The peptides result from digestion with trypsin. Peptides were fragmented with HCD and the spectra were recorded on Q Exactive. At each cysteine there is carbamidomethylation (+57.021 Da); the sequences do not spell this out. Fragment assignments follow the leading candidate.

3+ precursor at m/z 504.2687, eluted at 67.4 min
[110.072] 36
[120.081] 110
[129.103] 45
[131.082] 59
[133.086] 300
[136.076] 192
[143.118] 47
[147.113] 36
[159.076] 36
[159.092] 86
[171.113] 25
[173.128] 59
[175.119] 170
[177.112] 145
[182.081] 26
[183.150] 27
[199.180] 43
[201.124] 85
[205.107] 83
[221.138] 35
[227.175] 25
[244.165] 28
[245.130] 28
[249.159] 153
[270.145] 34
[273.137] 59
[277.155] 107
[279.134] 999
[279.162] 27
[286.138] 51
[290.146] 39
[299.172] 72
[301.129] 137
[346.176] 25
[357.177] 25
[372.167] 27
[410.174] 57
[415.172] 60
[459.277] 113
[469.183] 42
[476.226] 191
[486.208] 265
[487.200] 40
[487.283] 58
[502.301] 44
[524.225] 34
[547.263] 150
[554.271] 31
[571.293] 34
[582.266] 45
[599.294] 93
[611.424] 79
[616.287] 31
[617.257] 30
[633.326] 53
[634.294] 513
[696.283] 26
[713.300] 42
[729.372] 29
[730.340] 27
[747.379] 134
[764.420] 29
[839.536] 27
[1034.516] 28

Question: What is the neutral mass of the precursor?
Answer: Neutral mass: 1509.784 Da; formula: (m/z − 1.00728) × 3.

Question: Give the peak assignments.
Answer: 634.29 is y(5), 136.08 is imm. Y, 476.23 is y(3), 175.12 is y(1), 249.16 is a(2), 547.26 is y(4), 747.38 is y(6), 277.16 is b(2), 159.09 is imm. W, 633.33 is b(6)-H2O, 290.15 is y(2), 616.29 is y(5)-H2O, 729.37 is y(6)-H2O, 764.42 is b(7)

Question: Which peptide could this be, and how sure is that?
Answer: LYVTSSLLSAWDR (firm)

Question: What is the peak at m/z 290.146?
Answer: The annotation at m/z 290.146 is y(2), which stands for the last 2 residues (DR), charge 1+.

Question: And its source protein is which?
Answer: Methanethiol oxidase (PSYICH_LOCUS6523, A0A9P0CSW1), residues 402 to 414.